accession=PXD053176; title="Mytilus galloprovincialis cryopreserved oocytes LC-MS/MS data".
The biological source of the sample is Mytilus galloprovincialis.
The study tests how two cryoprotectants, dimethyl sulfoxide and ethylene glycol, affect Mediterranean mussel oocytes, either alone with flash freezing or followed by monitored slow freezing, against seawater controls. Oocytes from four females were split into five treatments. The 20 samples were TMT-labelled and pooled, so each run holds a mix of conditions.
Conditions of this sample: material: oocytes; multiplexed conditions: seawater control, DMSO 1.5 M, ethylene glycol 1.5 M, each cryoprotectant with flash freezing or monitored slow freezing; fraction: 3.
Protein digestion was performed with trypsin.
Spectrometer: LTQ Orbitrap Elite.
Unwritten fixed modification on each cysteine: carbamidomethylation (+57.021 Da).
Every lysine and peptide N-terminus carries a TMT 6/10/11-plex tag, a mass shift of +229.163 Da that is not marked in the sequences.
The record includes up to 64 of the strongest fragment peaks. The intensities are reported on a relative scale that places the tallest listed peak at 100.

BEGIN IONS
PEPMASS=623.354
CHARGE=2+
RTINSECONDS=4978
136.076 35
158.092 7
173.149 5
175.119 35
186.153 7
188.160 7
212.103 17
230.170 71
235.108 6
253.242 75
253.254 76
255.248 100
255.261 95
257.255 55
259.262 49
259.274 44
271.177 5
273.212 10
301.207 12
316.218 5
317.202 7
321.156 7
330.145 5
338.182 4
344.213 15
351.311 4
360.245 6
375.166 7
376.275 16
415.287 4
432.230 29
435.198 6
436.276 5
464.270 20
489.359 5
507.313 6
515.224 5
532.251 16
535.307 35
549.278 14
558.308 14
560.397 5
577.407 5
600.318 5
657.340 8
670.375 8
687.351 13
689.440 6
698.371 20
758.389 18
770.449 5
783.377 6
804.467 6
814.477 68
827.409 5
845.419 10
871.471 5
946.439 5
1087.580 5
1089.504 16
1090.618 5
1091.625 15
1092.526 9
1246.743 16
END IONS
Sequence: SDPAGTSLIR (confidence 0.99)
Chemical formula: C50[13C]4H93N14[15N]O18
Monoisotopic mass: 1244.6928 Da
Share of listed intensity explained: 22%
Cleavages seen: 7 of 9
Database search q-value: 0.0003
Protein match: GPR158/179 extracellular domain-containing protein (MGAL_10B008143, A0A8B6F1F9)
Species: Mytilus galloprovincialis
Observed mass: 1244.693 Da
Stretches of unproven order: P3-A4
Matched peaks: y1-NH3 158.092, y1 175.119, cleaved tag 230.170, y2-NH3 271.177, b1 317.202, b2 432.230, b4 600.318, b5 657.340, b6 758.389, y8 814.477, b7-H2O 827.409, b7 845.419
Probably mixed in: AYAYPNYR, 2+, precursor 623.82. Ions: y2 338.182, b2 464.270, b3 535.307, y4 549.278, b4 698.371, y6 783.377, y7 946.439